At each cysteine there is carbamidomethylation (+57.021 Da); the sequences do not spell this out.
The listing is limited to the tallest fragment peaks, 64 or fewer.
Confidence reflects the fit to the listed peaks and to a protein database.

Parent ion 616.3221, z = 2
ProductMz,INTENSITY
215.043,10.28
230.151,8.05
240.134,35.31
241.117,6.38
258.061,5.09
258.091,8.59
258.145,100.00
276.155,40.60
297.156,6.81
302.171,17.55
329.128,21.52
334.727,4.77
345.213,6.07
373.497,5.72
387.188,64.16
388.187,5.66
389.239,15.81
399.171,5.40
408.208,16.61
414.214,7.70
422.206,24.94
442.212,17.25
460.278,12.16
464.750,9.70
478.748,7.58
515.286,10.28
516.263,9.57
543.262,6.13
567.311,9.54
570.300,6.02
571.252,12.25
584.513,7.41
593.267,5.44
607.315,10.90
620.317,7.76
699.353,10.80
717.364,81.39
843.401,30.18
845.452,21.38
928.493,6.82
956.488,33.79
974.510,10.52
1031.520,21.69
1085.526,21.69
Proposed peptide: K[+72.0211]GEKPCALEK 0.75
Precursor neutral mass: 1230.630 Da
Peak annotations:
ion	m/z
y2 +EK	276.155
y3 +L	389.239
y4 +A	460.278
y5 +C	620.317
y6 +P	717.364
y7 +K	845.452
y8 +E	974.510
y9 +G	1031.520
y9²⁺	516.263
b2 +K[+72.0211]G	258.145
b3 +E	387.188
b4 +K	515.286
b7 +PCA	843.401
b7²⁺	422.206
b8 +L	956.488
b8²⁺	478.748
b9 +E	1085.526
b9²⁺	543.262
y6-H2O	699.353
b2-H2O	240.134
b2-NH3	241.117
a2	230.151
a8	928.493
precursor-H2O²⁺	607.315
internal-PC	258.091
internal-PCA	329.128
internal-PCAL	442.212
internal-PCALE	571.252

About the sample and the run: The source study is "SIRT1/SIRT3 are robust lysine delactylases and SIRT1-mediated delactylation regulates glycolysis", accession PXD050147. Sample: Homo sapiens. Recorded for this sample: strain: HepG2; material: cells; health: hepatoblastoma; genotype: SIRT1 knockout; extract: lysine lactylation peptide enrichment (pan anti-Kla). The peptides result from digestion with trypsin. Run on Q Exactive HF, fragmented with HCD.